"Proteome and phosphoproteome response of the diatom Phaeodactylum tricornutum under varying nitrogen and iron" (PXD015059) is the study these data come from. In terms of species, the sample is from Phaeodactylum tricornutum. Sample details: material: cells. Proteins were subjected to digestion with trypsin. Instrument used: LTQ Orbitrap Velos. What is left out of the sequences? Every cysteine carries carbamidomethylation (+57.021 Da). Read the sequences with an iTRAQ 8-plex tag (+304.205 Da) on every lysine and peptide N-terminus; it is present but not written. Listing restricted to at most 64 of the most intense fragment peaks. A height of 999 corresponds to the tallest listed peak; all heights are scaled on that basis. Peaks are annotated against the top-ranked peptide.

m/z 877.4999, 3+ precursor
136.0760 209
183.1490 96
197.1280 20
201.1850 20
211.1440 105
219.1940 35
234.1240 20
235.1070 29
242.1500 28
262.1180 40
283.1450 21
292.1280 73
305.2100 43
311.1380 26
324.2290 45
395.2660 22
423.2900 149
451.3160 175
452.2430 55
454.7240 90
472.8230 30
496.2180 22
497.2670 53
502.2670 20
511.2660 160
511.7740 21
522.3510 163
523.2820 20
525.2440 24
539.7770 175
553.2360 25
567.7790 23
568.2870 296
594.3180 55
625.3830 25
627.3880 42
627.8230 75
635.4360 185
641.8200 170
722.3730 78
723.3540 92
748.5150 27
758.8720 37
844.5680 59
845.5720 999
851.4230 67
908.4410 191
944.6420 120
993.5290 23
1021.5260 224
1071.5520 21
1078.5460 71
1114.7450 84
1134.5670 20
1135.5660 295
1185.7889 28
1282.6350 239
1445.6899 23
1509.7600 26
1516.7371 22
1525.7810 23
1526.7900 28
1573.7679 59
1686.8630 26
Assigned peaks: y1 = 451.3160 | y2 = 522.3510 | y3 = 635.4360 | y4 = 748.5150 | y5 = 845.5720 | y5^2+ = 423.2900 | y6 = 944.6420 | y6^2+ = 472.8230 | y8 = 1114.7450 | y9 = 1185.7889 | b1 = 452.2430 | b2 = 523.2820 | b3 = 594.3180 | b4 = 722.3730 | b5 = 851.4230 | b6 = 908.4410 | b7 = 1021.5260 | b8 = 1078.5460 | b9 = 1135.5660 | b10 = 1282.6350 | b11 = 1445.6899 | b12 = 1516.7371 | b13 = 1573.7679 | b13-64 = 1509.7600 | a7 = 993.5290 | internal PI-28 = 183.1490 | internal VP = 197.1280 | internal PI = 211.1440 | internal YA = 235.1070 | internal AGL = 242.1500 | internal GGF = 262.1180 | internal FY-28 = 283.1450 | internal YAG = 292.1280 | internal FY = 311.1380 | internal PIL = 324.2290 | internal PILA = 395.2660 | Imm-Y = 136.0760 | tag ion = 305.2100
Putative IDs:
1. M(ox)AAQEGIGGFYAGLVPILAK - 99%
Mods: oxidation on M1 | Molecular formula: C107[13C]14H196N28[15N]2O32S | Precursor error: +0.6 ppm | Explained intensity: 72% | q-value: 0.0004 | Protein: Mitochondrial phosphate carrier protein (PTTT1_LOCUS47326, A0A8J9SF90) | Protein positions: 109-128